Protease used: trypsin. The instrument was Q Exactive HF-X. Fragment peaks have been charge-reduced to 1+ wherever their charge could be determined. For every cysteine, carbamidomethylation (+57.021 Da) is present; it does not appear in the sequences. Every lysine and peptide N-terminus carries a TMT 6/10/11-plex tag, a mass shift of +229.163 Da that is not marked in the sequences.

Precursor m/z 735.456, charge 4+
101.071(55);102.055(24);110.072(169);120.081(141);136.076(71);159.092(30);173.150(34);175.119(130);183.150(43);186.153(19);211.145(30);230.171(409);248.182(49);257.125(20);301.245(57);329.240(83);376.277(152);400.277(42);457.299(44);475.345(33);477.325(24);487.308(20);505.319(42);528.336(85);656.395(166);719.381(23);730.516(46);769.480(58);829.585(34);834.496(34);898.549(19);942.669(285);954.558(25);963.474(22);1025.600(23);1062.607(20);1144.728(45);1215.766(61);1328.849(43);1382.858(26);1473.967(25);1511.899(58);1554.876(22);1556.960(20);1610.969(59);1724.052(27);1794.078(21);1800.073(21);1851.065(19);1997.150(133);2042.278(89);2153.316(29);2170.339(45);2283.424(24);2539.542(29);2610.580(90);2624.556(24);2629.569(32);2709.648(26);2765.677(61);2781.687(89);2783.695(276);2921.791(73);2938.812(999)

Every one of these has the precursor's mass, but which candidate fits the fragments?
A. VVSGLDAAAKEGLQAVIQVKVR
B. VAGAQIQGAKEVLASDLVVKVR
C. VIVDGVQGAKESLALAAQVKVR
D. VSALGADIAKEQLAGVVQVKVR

The answer is VAGAQIQGAKEVLASDLVVKVR, option B. The number of matched b and y ions is 5 for A, 26 for B, 7 for C and 6 for D.

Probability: 99%
Fragment ions:
  101.071 immonium Q
  102.055 immonium E
  175.119 y1
  230.171 tag ion
  257.125 int(GAQ)
  301.245 a1
  329.240 b1
  400.277 b2
  457.299 b3
  528.336 b4
  656.395 b5
  730.516 y4
  769.480 b6
  829.585 y5
  942.669 y6
  954.558 b8
  1025.600 b9
  1144.728 y8
  1215.766 y9
  1328.849 y10
  1382.858 b10
  1511.899 b11
  1556.960 y12
  1610.969 b12
  1724.052 b13
  1997.150 b16
  2042.278 y15
  2153.316 y16-NH3
  2170.339 y16
  2283.424 y17
  2539.542 y20
  2610.580 y21
  2938.812 prec